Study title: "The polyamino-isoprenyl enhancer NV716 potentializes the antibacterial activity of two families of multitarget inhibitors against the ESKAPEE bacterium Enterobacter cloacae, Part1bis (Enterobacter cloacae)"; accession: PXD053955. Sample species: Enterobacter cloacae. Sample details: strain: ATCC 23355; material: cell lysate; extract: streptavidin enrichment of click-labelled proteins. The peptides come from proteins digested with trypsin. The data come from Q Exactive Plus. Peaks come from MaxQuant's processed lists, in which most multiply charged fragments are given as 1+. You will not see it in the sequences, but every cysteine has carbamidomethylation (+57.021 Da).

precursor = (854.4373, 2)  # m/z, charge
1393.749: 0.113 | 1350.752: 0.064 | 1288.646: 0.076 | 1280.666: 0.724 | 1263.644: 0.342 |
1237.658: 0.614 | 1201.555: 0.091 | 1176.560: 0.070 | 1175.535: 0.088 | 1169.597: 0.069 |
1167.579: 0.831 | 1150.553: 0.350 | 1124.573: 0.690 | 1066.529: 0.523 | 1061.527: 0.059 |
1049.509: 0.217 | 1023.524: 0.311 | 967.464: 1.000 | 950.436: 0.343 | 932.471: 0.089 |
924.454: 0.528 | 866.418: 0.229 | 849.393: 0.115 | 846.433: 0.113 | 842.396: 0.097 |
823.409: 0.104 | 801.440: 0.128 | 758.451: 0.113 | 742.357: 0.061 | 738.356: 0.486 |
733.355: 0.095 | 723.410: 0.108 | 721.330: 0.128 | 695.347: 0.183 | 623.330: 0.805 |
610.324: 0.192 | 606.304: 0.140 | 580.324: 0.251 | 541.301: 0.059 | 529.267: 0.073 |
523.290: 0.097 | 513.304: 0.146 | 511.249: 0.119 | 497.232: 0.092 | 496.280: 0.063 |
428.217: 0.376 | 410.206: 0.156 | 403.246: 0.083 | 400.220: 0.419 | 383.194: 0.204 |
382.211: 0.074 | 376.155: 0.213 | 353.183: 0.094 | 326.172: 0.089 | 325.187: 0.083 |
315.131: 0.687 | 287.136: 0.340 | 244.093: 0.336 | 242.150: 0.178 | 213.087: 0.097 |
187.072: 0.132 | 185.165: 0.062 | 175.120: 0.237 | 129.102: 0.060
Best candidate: GLEAGLTLGM[Oxidation]ETVWSK
Estimated probability: 0.90
Alternatives: none in contention
Modified residues: oxidation on M10 | Formula: C75H122N18O25S | Calculated monoisotopic mass: 1706.8549 Da | Precursor error: +3.0 ppm | Bond coverage: 4 of 15 | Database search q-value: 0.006 | Protein: Biosynthetic peptidoglycan transglycosylase (mtgA, A0A144G9M6) | Location: 138-153 | Taxon: Enterobacter cloacae | Measured neutral mass: 1706.860 Da
Assigned peaks: 129.10 is y1-H2O | 242.15 is AGL internal | 353.18 is b4-H2O | 400.22 is a5 | 410.21 is b5-H2O | 428.22 is b5 | 513.30 is a6 | 523.29 is b6-H2O | 541.30 is b6 | 1049.51 is y9-NH3 | 1066.53 is y9 | 1150.55 is y10-NH3 | 1167.58 is y10 | 1263.64 is y11-NH3 | 1280.67 is y11 | 1288.65 is b13